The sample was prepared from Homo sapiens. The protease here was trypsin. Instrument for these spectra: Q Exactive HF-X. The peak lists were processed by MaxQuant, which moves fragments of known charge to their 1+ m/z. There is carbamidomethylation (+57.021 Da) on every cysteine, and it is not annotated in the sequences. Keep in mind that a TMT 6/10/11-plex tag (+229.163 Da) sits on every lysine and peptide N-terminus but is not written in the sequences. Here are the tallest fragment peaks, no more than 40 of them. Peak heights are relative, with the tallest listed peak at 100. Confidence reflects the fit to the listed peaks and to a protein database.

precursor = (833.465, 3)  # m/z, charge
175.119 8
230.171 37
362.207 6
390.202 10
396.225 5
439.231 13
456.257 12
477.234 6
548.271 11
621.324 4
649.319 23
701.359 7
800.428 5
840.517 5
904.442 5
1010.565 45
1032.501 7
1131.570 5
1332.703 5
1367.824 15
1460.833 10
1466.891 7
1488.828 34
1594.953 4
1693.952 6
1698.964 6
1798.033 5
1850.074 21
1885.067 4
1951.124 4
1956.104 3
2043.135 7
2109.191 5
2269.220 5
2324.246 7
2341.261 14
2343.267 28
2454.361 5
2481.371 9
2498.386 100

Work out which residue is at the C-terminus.
It is arginine (R).

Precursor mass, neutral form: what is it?
2497.373 Da. Working: subtract the proton mass 1.00728 from the m/z, then multiply by 3.

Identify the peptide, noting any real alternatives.
1. CSATPSAQVKPIVSASPPSR: very high

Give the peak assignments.
175.119 = y1, 456.257 = y4, 701.359 = y7, 800.428 = y8, 1010.565 = y10, 1367.824 = y11, 1466.891 = y12, 1594.953 = y13, 1850.074 = y16, 1951.124 = y17, 2109.191 = y19, 390.202 = b1, 477.234 = b2, 548.271 = b3, 649.319 = b4, 904.442 = b7, 1032.501 = b8, 1131.570 = b9, 1488.828 = b10, 1698.964 = b12, 1798.033 = b13, 1885.067 = b14, 1956.104 = b15, 2043.135 = b16, 439.231 = y4-NH3, 362.207 = a1, 621.324 = a4, 1460.833 = a10, 2498.386 = p, 840.517 = internal PSAQVK, 230.171 = tag ion

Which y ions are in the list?
y1, y4, y7, y8, y10, y11, y12, y13, y16, y17 and y19.

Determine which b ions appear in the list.
b1, b2, b3, b4, b7, b8, b9, b10, b12, b13, b14, b15 and b16.

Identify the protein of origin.
RNA-binding protein 33 (RBM33, Q96EV2), residues 726 to 745.